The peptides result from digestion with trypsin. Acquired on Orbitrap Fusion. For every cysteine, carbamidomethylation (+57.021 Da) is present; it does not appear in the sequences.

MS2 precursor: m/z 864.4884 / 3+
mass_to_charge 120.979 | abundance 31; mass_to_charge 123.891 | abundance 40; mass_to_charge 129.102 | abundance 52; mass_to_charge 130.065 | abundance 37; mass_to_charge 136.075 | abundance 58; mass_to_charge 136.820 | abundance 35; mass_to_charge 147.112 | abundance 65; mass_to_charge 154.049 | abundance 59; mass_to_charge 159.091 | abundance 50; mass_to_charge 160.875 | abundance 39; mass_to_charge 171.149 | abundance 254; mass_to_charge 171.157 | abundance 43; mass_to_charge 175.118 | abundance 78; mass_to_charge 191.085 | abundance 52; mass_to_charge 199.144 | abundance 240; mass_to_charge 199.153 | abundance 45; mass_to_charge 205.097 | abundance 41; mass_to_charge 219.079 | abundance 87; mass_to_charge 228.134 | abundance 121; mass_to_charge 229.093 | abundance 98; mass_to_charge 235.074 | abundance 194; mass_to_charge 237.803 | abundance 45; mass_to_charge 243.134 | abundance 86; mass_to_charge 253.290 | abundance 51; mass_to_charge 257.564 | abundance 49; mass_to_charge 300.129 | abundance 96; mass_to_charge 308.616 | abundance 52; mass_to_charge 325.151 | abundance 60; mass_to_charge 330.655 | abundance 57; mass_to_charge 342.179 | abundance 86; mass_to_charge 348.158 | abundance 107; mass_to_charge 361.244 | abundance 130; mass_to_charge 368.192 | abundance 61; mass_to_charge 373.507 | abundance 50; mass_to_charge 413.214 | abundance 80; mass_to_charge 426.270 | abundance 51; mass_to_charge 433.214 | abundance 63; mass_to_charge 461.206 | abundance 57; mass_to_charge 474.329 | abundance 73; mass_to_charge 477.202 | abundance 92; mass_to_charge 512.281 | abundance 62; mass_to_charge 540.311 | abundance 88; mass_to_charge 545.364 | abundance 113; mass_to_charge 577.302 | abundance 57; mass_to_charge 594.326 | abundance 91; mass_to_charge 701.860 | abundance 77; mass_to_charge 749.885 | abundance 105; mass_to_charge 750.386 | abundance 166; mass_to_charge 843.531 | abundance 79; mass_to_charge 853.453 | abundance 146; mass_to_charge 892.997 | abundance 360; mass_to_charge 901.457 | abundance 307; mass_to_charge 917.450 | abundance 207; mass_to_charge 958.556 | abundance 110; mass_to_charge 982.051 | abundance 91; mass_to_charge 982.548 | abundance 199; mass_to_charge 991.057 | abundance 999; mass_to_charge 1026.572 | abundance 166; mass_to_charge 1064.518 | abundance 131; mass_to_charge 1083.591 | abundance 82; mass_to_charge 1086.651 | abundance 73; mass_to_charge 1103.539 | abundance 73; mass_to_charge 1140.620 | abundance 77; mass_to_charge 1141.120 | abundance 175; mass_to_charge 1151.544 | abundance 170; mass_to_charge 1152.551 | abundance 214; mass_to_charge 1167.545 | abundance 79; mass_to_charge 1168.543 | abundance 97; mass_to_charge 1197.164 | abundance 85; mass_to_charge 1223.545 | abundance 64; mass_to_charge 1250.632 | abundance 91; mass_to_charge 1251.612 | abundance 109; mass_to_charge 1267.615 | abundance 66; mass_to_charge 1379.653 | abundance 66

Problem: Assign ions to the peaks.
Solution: 147.112: y1+ +K, 361.244: y3+ +TL, 474.329: y4+ +L, 545.364: y5+ +A, 843.531: y8+ +NAL, 958.556: y9+ +D, 1086.651: y10+ +K, 892.997: y17++, 991.057: y19++ +PV, 1026.572: y20++ +A, 1083.591: y21++ +N, 1140.620: y22++ +N, 1197.164: y23++ +L, 199.144: b2+ +VV, 426.270: b4+ +LN, 540.311: b5+ +N, 129.102: y1-H2O+, 982.051: y19-H2O++, 982.548: y19-NH3++, 594.326: b6-NH3+, 171.149: a2+, 228.134: internal LN, 229.093: internal NN, 300.129: internal NNA, 342.179: internal LNN, 413.214: internal LNNA, 1141.120: y22++ iso1

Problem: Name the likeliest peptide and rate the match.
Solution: VVLNNAPVGSANQQIKDNALALTLK
Reliability: 0.99
Probable co-eluting peptide: SM(+15.99)LEVSYPMENGVVR (2+), giving 175.118: y1+, 235.074: b2+, 348.158: b3+, 477.202: b4+, 901.457: y8+, 1064.518: y9+, 1151.544: y10+, 1379.653: y12+